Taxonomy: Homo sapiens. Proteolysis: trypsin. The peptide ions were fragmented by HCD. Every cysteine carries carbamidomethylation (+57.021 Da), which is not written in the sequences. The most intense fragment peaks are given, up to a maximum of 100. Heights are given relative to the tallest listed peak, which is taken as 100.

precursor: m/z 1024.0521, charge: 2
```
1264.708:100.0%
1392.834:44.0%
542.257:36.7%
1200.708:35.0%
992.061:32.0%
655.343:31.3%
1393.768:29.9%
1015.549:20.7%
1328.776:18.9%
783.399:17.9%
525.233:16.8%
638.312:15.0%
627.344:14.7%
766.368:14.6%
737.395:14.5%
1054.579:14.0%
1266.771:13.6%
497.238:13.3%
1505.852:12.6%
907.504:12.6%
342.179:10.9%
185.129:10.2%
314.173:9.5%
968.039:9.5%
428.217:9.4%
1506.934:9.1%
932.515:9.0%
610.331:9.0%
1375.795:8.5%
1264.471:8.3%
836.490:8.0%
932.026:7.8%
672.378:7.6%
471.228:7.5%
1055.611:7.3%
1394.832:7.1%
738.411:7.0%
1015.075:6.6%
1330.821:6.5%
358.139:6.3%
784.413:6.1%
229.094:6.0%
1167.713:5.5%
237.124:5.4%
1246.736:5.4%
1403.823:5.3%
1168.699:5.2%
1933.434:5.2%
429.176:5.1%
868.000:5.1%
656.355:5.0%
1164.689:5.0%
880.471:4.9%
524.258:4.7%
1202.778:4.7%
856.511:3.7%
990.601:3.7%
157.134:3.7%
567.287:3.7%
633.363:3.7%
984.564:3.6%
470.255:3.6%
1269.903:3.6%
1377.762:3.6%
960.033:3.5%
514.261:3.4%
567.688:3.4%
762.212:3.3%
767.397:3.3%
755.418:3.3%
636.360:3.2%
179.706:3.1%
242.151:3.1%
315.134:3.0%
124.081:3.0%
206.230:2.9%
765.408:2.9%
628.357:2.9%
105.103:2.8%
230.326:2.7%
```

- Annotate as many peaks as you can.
  y6 737.395
y8 +AV 907.504
y9 +F 1054.579
y11 +PI 1264.708
y13 +IQ 1505.852
b2 +LA 185.129
b3 +E 314.173
b4 +N 428.217
b5 +N 542.257
b6 +I 655.343
b7 +Q 783.399
y11-CH4SO 1200.708
y12-CH4SO 1328.776
b5-NH3 525.233
b6-NH3 638.312
b7-NH3 766.368
a2 157.134
a5 514.261
a6 627.344
precursor-CH4SO++ 992.061
precursor-NH3++ 1015.549
int(NN) 229.094
int(IQ) 242.151
int(NNI) 342.179
int(ENN) 358.139
int(AENN) 429.176

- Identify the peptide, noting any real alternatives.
  1. LAENNIQPIFAVTSRM(ox)VK: 0.99

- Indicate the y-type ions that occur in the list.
  y6, y8, y9, y11 and y13.

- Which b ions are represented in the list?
  b2, b3, b4, b5, b6 and b7.